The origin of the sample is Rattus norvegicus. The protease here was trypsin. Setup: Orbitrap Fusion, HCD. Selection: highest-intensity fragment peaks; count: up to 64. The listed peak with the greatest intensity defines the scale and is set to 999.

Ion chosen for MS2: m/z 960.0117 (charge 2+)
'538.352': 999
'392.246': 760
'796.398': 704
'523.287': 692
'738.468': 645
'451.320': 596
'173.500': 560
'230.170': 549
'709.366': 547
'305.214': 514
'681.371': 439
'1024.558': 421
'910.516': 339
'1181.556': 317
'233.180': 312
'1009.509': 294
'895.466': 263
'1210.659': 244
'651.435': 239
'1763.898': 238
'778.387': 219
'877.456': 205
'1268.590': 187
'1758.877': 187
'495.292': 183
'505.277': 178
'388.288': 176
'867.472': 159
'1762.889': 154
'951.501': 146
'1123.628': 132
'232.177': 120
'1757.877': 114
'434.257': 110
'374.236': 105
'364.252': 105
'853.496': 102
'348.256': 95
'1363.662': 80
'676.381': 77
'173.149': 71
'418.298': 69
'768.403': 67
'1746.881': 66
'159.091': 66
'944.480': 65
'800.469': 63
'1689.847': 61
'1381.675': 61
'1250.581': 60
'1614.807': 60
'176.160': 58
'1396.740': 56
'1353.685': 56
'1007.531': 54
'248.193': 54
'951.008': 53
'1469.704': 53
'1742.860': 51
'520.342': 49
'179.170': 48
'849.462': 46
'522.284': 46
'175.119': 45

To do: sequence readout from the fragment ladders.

The precursor, m/z 960.0117 with charge state 2+, has neutral mass 1918.009 Da.

Reading from the C-terminal end, the y series starts at water plus a proton (19.018):
y1 451.320: +432.302 = K(+304.21)
y2 538.352: +87.032 = S
y3 651.435: +113.083 = L/I
y4 738.468: +87.033 = S
y5 853.496: +115.028 = D
y6 910.516: +57.020 = G
y7 1024.558: +114.042 = N
y8 1123.628: +99.070 = V
y9 1210.659: +87.031 = S
y10 1396.740: +186.081 = W
Last y -> MH+ (whole peptide): 522.28 = possibly A + M(+15.99), or M + S, after taking off the terminal +304.21

We read the b series from the N-terminus, starting from a proton (1.007):
b1 392.246: +391.239 = S with the terminal +304.21
b2 523.287: +131.041 = M
b3 709.366: +186.079 = W
b4 796.398: +87.032 = S
b5 895.466: +99.068 = V
b6 1009.509: +114.043 = N
b8 1181.556: +172.047 = possibly D + G
b9 1268.590: +87.034 = S
b10 1381.675: +113.085 = L/I
Between the last b ion and the whole peptide (MH+ - H2O): 519.33 = possibly K(+304.21) + S

The assignment is (tmtpro)-SMWSVNGDSISK(tmtpro), and calculation gives its mass as 1918.012 Da. The masses do not tell L from I, so that choice is not read from the ladders.

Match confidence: confident, 99%
Matched peaks: 159.091 -> imm. W; 305.214 -> whole tag; 364.252 -> a1; 392.246 -> b1; 451.320 -> y1; 495.292 -> a2; 505.277 -> b2-H2O; 520.342 -> y2-H2O; 523.287 -> b2; 538.352 -> y2; 651.435 -> y3; 681.371 -> a3; 709.366 -> b3; 738.468 -> y4; 768.403 -> a4; 778.387 -> b4-H2O; 796.398 -> b4; 853.496 -> y5; 867.472 -> a5; 877.456 -> b5-H2O; 895.466 -> b5; 910.516 -> y6; 951.008 -> parent-H2O²⁺; 951.501 -> parent-NH3²⁺; 1007.531 -> y7-NH3; 1009.509 -> b6; 1024.558 -> y7; 1123.628 -> y8; 1181.556 -> b8; 1210.659 -> y9; 1250.581 -> b9-H2O; 1268.590 -> b9; 1353.685 -> a10; 1363.662 -> b10-H2O; 1381.675 -> b10; 1396.740 -> y10